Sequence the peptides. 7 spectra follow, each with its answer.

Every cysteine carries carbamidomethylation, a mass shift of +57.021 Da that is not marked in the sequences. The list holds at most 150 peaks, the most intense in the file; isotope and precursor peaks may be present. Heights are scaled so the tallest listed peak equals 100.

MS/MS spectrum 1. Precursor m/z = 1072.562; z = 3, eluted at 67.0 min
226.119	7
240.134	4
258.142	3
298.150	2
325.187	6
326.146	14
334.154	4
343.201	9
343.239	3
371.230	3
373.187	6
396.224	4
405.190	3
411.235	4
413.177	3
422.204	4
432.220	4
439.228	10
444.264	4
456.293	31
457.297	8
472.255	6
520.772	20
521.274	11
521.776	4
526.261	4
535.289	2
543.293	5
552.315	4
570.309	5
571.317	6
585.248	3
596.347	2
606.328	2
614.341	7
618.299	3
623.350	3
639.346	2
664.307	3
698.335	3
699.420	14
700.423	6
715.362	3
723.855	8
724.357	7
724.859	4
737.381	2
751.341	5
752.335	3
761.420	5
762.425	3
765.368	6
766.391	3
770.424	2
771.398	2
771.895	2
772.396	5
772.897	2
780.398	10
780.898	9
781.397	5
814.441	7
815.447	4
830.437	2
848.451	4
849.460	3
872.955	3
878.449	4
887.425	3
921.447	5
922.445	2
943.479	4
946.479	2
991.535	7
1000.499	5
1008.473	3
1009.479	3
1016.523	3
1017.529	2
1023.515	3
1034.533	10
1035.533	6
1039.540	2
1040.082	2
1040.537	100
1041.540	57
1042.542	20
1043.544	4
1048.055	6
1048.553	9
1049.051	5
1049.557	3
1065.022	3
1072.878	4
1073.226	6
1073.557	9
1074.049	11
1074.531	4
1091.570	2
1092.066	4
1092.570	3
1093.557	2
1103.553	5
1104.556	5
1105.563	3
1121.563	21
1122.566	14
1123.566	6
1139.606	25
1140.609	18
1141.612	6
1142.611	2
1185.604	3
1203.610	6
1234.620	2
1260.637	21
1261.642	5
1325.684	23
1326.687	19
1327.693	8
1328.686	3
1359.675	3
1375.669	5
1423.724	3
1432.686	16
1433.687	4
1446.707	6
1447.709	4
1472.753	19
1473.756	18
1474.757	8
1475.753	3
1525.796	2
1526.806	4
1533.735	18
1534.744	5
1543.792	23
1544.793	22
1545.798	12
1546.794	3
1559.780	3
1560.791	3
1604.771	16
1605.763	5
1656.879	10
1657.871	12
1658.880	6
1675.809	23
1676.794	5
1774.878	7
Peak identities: 456.293 -> y4 | 571.317 -> y5 | 699.420 -> y6 | 814.441 -> y7 | 943.479 -> y8 | 1040.537 -> y9 | 520.772 -> y9²⁺ | 1139.606 -> y10 | 570.309 -> y10²⁺ | 1325.684 -> y11 | 1472.753 -> y12 | 1543.792 -> y13 | 772.396 -> y13²⁺ | 1656.879 -> y14 | 1048.055 -> y19²⁺ | 1091.570 -> y20²⁺ | 258.142 -> b3 | 371.230 -> b4 | 761.420 -> b7 | 848.451 -> b8 | 1034.533 -> b9 | 1121.563 -> b10 | 1446.707 -> b14 | 723.855 -> b14²⁺ | 1559.780 -> b15 | 780.398 -> b15²⁺ | 1023.515 -> y9-NH3 | 1525.796 -> y13-H2O | 1039.540 -> y19-NH3²⁺ | 240.134 -> b3-H2O | 596.347 -> b6-H2O | 830.437 -> b8-H2O | 1016.523 -> b9-H2O | 1103.553 -> b10-H2O | 771.398 -> b15-H2O²⁺ | 326.146 -> PGGN internal | 334.154 -> FW internal | 405.190 -> AFW internal | 439.228 -> PGGNI internal | 552.315 -> PGGNII internal | 585.248 -> PEDKD internal | 698.335 -> PEDKDI internal | 457.297 -> y4 M+1 | 521.274 -> y9²⁺ M+1 | 521.776 -> y9²⁺ M+2 | 700.423 -> y6 M+1 | 724.357 -> b14²⁺ M+1 | 724.859 -> b14²⁺ M+2 | 762.425 -> b7 M+1 | 771.895 -> b15-H2O²⁺ M+1 | 772.897 -> y13²⁺ M+1 | 780.898 -> b15²⁺ M+1 | 781.397 -> b15²⁺ M+2 | 815.447 -> y7 M+1 | 849.460 -> b8 M+1 | 1017.529 -> b9-H2O M+1 | 1035.533 -> b9 M+1 | 1041.540 -> y9 M+1 | 1042.542 -> y9 M+2 | 1043.544 -> y9 M+3 | 1048.553 -> y19²⁺ M+1 | 1049.051 -> y19²⁺ M+2 | 1049.557 -> y19²⁺ M+3 | 1092.066 -> y20²⁺ M+1 | 1092.570 -> y20²⁺ M+2 | 1104.556 -> b10-H2O M+1 | 1105.563 -> b10-H2O M+2 | 1122.566 -> b10 M+1 | 1123.566 -> b10 M+2 | 1140.609 -> y10 M+1 | 1141.612 -> y10 M+2 | 1142.611 -> y10 M+3 | 1326.687 -> y11 M+1 | 1327.693 -> y11 M+2 | 1328.686 -> y11 M+3 | 1447.709 -> b14 M+1 | 1473.756 -> y12 M+1 | 1474.757 -> y12 M+2 | 1475.753 -> y12 M+3 | 1526.806 -> y13-H2O M+1 | 1544.793 -> y13 M+1 | 1545.798 -> y13 M+2 | 1546.794 -> y13 M+3 | 1560.791 -> b15 M+1 | 1657.871 -> y14 M+1 | 1658.880 -> y14 M+2
Candidate sequences: {"ISGIKDFSWSPGGNIIAFWVPEDKDIPAR": "99%"}
PTMs: none | Calculated monoisotopic mass: 3214.6451 Da | Precursor neutral mass: 3214.664 Da | Residues whose order the peaks leave open: I1-G3, K5-F7, P11-N14, I26-R29

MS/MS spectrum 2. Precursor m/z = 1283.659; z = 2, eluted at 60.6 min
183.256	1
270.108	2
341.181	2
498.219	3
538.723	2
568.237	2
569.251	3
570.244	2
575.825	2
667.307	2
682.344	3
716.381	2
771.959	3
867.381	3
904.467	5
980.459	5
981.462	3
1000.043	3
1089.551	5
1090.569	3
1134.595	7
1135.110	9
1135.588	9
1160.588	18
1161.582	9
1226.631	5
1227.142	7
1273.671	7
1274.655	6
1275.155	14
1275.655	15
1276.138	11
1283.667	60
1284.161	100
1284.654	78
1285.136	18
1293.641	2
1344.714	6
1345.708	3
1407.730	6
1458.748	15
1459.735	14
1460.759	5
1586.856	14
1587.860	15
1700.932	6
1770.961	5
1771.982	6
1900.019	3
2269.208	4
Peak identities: 716.381 -> y6 | 904.467 -> y8 | 1089.551 -> y10 | 1160.588 -> y11 | 1273.671 -> y12 | 1344.714 -> y13 | 1458.748 -> y14 | 1586.856 -> y15 | 1770.961 -> y17 | 1900.019 -> y18 | 1000.043 -> y19²⁺ | 1134.595 -> y22²⁺ | 1226.631 -> y24²⁺ | 568.237 -> b7 | 667.307 -> b8 | 867.381 -> b10 | 980.459 -> b11 | 1293.641 -> b14 | 1090.569 -> b12-H2O | 1460.759 -> b16-NH3 | 1274.655 -> p-H2O²⁺ | 1275.155 -> p-NH3²⁺ | 270.108 -> PGD internal | 498.219 -> PGDVE internal | 981.462 -> b11 M+1 | 1161.582 -> y11 M+1 | 1227.142 -> y24²⁺ M+1 | 1275.655 -> p-NH3²⁺ M+1 | 1345.708 -> y13 M+1 | 1587.860 -> y15 M+1
Candidate sequences: {"GGPSPGDVEAIKNAIANASTLAEVER": "99%"}
PTMs: none | Calculated monoisotopic mass: 2565.3035 Da | Precursor neutral mass: 2565.303 Da | Residues whose order the peaks leave open: P3-S4, P5-D7, N17-A18, S19-T20, L21-R26

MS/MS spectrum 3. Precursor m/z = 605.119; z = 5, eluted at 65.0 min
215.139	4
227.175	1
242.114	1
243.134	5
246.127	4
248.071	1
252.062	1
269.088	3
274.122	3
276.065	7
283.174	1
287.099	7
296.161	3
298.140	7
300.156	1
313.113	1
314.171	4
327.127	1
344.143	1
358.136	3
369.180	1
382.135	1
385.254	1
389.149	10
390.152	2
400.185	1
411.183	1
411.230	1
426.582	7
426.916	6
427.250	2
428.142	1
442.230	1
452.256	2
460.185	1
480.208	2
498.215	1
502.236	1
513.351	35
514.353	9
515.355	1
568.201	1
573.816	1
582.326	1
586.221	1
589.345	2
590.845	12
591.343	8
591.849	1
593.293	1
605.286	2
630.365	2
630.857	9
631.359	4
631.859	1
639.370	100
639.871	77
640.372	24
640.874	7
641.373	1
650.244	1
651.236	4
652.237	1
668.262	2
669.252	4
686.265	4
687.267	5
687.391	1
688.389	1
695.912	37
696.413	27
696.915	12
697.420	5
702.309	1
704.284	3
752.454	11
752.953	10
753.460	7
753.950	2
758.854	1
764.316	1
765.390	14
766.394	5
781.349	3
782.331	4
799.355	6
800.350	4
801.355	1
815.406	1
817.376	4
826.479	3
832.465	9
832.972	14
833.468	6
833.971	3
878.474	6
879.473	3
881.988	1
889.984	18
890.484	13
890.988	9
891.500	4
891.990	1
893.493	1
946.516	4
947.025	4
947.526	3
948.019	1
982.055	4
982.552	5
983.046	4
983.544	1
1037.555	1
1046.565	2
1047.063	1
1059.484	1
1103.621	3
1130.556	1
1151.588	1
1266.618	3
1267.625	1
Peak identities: 385.254 -> y3 | 513.351 -> y4 | 826.479 -> y7 | 590.845 -> y10²⁺ | 639.370 -> y11²⁺ | 426.582 -> y11³⁺ | 695.912 -> y12²⁺ | 752.454 -> y13²⁺ | 832.465 -> y14²⁺ | 889.984 -> y15²⁺ | 946.516 -> y16²⁺ | 1046.565 -> y18²⁺ | 287.099 -> b3 | 358.136 -> b4 | 704.284 -> b8 | 817.376 -> b9 | 582.326 -> y10-NH3²⁺ | 630.365 -> y11-H2O²⁺ | 630.857 -> y11-NH3²⁺ | 1037.555 -> y18-H2O²⁺ | 269.088 -> b3-H2O | 428.142 -> b5-NH3 | 799.355 -> b9-H2O | 215.139 -> TL internal | 227.175 -> LL internal | 243.134 -> LE internal | 246.127 -> CI-CO internal | 248.071 -> DC-CO internal | 274.122 -> CI internal | 276.065 -> DC internal | 296.161 -> PPT internal | 300.156 -> ALD internal | 314.171 -> LEA internal | 389.149 -> LDC internal | 442.230 -> PTDK internal | 460.185 -> ALDC internal | 502.236 -> LDCI internal | 390.152 -> LDC internal M+1 | 426.916 -> y11³⁺ M+1 | 427.250 -> y11³⁺ M+2 | 514.353 -> y4 M+1 | 515.355 -> y4 M+2 | 591.343 -> y10²⁺ M+1 | 591.849 -> y10²⁺ M+2 | 631.359 -> y11-NH3²⁺ M+1 | 631.859 -> y11-NH3²⁺ M+2 | 639.871 -> y11²⁺ M+1 | 640.372 -> y11²⁺ M+2 | 640.874 -> y11²⁺ M+3 | 696.413 -> y12²⁺ M+1 | 696.915 -> y12²⁺ M+2 | 697.420 -> y12²⁺ M+3 | 752.953 -> y13²⁺ M+1 | 753.460 -> y13²⁺ M+2 | 832.972 -> y14²⁺ M+1 | 833.468 -> y14²⁺ M+2 | 833.971 -> y14²⁺ M+3 | 890.484 -> y15²⁺ M+1 | 890.988 -> y15²⁺ M+2 | 947.025 -> y16²⁺ M+1 | 947.526 -> y16²⁺ M+2 | 948.019 -> y16²⁺ M+3 | 1047.063 -> y18²⁺ M+1
Candidate sequences: {"DGNASGTTLLEALDCILPPTRPTDKPLR": "99%"}
PTMs: only the fixed ones | Calculated monoisotopic mass: 3020.5601 Da | Precursor neutral mass: 3020.559 Da | Residues whose order the peaks leave open: D1-N3, S5-T8, E11-A12, P19-R21, P22-D24, P26-R28

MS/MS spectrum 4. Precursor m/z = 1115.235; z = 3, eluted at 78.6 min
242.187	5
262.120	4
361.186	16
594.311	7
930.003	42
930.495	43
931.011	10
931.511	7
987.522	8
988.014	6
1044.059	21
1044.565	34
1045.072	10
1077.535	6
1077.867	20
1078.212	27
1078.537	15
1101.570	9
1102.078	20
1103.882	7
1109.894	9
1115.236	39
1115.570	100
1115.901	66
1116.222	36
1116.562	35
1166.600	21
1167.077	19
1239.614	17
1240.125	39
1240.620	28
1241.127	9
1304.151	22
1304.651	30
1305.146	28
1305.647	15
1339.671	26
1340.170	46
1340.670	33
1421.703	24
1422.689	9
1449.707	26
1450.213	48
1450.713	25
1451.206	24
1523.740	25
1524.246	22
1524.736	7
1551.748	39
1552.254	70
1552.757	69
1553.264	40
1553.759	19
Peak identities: 594.311 -> y10²⁺ | 930.003 -> y17²⁺ | 987.522 -> y18²⁺ | 1044.059 -> y19²⁺ | 1101.570 -> y20²⁺ | 1239.614 -> y22²⁺ | 1304.151 -> y23²⁺ | 1339.671 -> y24²⁺ | 1449.707 -> y26²⁺ | 1551.748 -> y28²⁺ | 1077.535 -> y29³⁺ | 242.187 -> b2 | 1421.703 -> b26²⁺ | 1115.236 -> p³⁺ | 262.120 -> GFG internal | 988.014 -> y18²⁺ M+1 | 1044.565 -> y19²⁺ M+1 | 1045.072 -> y19²⁺ M+2 | 1077.867 -> y29³⁺ M+1 | 1102.078 -> y20²⁺ M+1 | 1115.570 -> p³⁺ M+1 | 1115.901 -> p³⁺ M+2 | 1240.125 -> y22²⁺ M+1 | 1240.620 -> y22²⁺ M+2 | 1241.127 -> y22²⁺ M+3 | 1304.651 -> y23²⁺ M+1 | 1305.146 -> y23²⁺ M+2 | 1305.647 -> y23²⁺ M+3 | 1340.170 -> y24²⁺ M+1 | 1340.670 -> y24²⁺ M+2 | 1450.213 -> y26²⁺ M+1 | 1450.713 -> y26²⁺ M+2 | 1451.206 -> y26²⁺ M+3 | 1552.254 -> y28²⁺ M+1 | 1552.757 -> y28²⁺ M+2 | 1553.264 -> y28²⁺ M+3
Candidate sequences: {"LKGFGYAEFEDLDSLLSALSLNEESLGNRR": "90%"}
PTMs: none | Calculated monoisotopic mass: 3342.6732 Da | Precursor neutral mass: 3342.683 Da | Residues whose order the peaks leave open: G3-F4, G5-Y6, F9-E10, S14-S20, L21-L26, G27-R30

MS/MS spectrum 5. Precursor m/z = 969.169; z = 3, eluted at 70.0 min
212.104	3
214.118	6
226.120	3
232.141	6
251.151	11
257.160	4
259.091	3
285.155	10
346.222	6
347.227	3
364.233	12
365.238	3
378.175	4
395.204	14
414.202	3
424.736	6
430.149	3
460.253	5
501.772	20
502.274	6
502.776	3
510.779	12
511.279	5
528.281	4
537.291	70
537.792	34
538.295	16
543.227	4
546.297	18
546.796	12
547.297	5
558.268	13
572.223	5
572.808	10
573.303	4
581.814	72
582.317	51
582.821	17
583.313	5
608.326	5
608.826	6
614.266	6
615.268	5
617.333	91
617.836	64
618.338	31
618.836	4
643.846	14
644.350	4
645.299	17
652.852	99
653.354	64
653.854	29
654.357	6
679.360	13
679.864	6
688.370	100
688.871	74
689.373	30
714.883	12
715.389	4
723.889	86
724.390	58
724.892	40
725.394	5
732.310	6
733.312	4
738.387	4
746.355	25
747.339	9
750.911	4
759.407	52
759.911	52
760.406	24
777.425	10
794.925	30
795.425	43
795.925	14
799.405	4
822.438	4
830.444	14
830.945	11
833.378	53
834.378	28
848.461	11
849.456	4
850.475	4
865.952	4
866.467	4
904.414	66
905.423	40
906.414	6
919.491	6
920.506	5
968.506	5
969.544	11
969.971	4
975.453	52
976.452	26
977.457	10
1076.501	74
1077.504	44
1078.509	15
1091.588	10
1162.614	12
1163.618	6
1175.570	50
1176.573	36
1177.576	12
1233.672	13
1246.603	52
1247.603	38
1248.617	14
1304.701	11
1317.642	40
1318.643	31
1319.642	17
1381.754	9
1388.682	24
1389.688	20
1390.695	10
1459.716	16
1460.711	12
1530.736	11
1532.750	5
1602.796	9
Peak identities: 232.141 -> y2 | 395.204 -> y3 | 558.268 -> y4 | 645.299 -> y5 | 833.378 -> y7 | 904.414 -> y8 | 975.453 -> y9 | 1076.501 -> y10 | 1175.570 -> y11 | 1246.603 -> y12 | 1317.642 -> y13 | 1388.682 -> y14 | 1459.716 -> y15 | 251.151 -> b2 | 364.233 -> b3 | 777.425 -> b8 | 848.461 -> b9 | 424.736 -> b9²⁺ | 919.491 -> b10 | 460.253 -> b10²⁺ | 510.779 -> b11²⁺ | 1091.588 -> b12 | 546.297 -> b12²⁺ | 1162.614 -> b13 | 581.814 -> b13²⁺ | 617.333 -> b14²⁺ | 1304.701 -> b15 | 652.852 -> b15²⁺ | 688.370 -> b16²⁺ | 723.889 -> b17²⁺ | 759.407 -> b18²⁺ | 794.925 -> b19²⁺ | 830.444 -> b20²⁺ | 378.175 -> y3-NH3 | 346.222 -> b3-H2O | 501.772 -> b11-H2O²⁺ | 537.291 -> b12-H2O²⁺ | 572.808 -> b13-H2O²⁺ | 608.326 -> b14-H2O²⁺ | 643.846 -> b15-H2O²⁺ | 679.360 -> b16-H2O²⁺ | 714.883 -> b17-H2O²⁺ | 214.118 -> AAA internal | 285.155 -> AAAA internal | 347.227 -> b3-H2O M+1 | 365.238 -> b3 M+1 | 502.274 -> b11-H2O²⁺ M+1 | 502.776 -> b11-H2O²⁺ M+2 | 511.279 -> b11²⁺ M+1 | 537.792 -> b12-H2O²⁺ M+1 | 538.295 -> b12-H2O²⁺ M+2 | 546.796 -> b12²⁺ M+1 | 547.297 -> b12²⁺ M+2 | 582.317 -> b13²⁺ M+1 | 582.821 -> b13²⁺ M+2 | 608.826 -> b14-H2O²⁺ M+1 | 617.836 -> b14²⁺ M+1 | 618.338 -> b14²⁺ M+2 | 618.836 -> b14²⁺ M+3 | 644.350 -> b15-H2O²⁺ M+1 | 653.354 -> b15²⁺ M+1 | 653.854 -> b15²⁺ M+2 | 654.357 -> b15²⁺ M+3 | 679.864 -> b16-H2O²⁺ M+1 | 688.871 -> b16²⁺ M+1 | 689.373 -> b16²⁺ M+2 | 715.389 -> b17-H2O²⁺ M+1 | 724.390 -> b17²⁺ M+1 | 724.892 -> b17²⁺ M+2 | 725.394 -> b17²⁺ M+3 | 759.911 -> b18²⁺ M+1 | 760.406 -> b18²⁺ M+2 | 795.425 -> b19²⁺ M+1 | 795.925 -> b19²⁺ M+2 | 830.945 -> b20²⁺ M+1 | 834.378 -> y7 M+1 | 905.423 -> y8 M+1 | 976.452 -> y9 M+1 | 977.457 -> y9 M+2 | 1077.504 -> y10 M+1 | 1078.509 -> y10 M+2 | 1163.618 -> b13 M+1 | 1176.573 -> y11 M+1 | 1177.576 -> y11 M+2 | 1247.603 -> y12 M+1 | 1248.617 -> y12 M+2 | 1318.643 -> y13 M+1 | 1319.642 -> y13 M+2 | 1389.688 -> y14 M+1 | 1390.695 -> y14 M+2 | 1460.711 -> y15 M+1
Candidate sequences: {"HLLPTSGAAATAAAAAAAAAAVTAASTSYYGR": "99%"}
PTMs: none | Calculated monoisotopic mass: 2904.4730 Da | Precursor neutral mass: 2904.485 Da | Residues whose order the peaks leave open: H1-L2, P4-A8, S26-T27, G31-R32

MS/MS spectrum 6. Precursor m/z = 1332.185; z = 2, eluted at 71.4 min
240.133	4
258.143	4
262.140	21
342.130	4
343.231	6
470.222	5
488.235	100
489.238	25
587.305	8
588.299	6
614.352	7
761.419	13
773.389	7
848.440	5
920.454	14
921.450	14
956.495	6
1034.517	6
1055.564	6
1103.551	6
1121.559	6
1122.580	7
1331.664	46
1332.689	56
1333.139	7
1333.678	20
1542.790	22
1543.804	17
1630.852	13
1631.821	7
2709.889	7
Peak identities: 262.140 -> y2 | 488.235 -> y4 | 587.305 -> y5 | 773.389 -> y6 | 920.454 -> y7 | 1542.790 -> y14 | 258.143 -> b3 | 614.352 -> b6 | 761.419 -> b7 | 848.440 -> b8 | 1034.517 -> b9 | 1121.559 -> b10 | 470.222 -> y4-H2O | 240.133 -> b3-H2O | 1103.551 -> b10-H2O | 342.130 -> PED internal | 489.238 -> y4 M+1 | 921.450 -> y7 M+1 | 1543.804 -> y14 M+1
Candidate sequences: {"ISGIKDFSWSPGGNIIAFWVPEDK": "90%"}
PTMs: none | Calculated monoisotopic mass: 2662.3431 Da | Precursor neutral mass: 2662.355 Da | Residues whose order the peaks leave open: I1-G3, I4-D6, P11-A17, P21-E22, D23-K24

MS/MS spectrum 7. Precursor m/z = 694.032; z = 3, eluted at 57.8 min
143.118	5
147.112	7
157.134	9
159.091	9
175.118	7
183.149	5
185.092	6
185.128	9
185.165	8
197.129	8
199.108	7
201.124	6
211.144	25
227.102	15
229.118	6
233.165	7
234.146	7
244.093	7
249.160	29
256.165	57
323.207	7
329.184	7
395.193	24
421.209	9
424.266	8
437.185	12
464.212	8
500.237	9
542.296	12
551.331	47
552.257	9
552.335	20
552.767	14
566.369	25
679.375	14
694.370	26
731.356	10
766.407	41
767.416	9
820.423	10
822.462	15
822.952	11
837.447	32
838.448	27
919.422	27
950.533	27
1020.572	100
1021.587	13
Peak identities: 147.112 -> y1 | 679.375 -> y6 | 766.407 -> y7 | 837.447 -> y8 | 950.533 -> y9 | 822.462 -> y16²⁺ | 437.185 -> b3 | 201.124 -> y2-NH3 | 329.184 -> y3-NH3 | 820.423 -> y8-NH3 | 249.160 -> a2 | 395.193 -> PPEA internal | 421.209 -> SYAV internal | 767.416 -> y7 M+1 | 838.448 -> y8 M+1
Candidate sequences: {"IYCPPEASVLLASYAVQAK": "90%"}
PTMs: only the fixed ones | Calculated monoisotopic mass: 2079.0711 Da | Precursor neutral mass: 2079.074 Da | Residues whose order the peaks leave open: I1-C3, P4-L10, Y14-A18

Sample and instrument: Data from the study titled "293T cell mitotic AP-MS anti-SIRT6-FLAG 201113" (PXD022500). This sample is of Homo sapiens origin. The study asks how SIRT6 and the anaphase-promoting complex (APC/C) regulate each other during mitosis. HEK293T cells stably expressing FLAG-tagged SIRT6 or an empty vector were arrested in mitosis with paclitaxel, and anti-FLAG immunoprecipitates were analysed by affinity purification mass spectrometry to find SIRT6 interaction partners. Conditions of this sample: strain: HEK293T; material: cells; treatment: paclitaxel (mitotic arrest); time: mitosis; medium: DMEM with 10% fetal bovine serum; extract: anti-FLAG immunoprecipitation, in-gel digest. Proteins were subjected to digestion with trypsin. Recorded with HCD fragmentation (instrument: Q Exactive HF).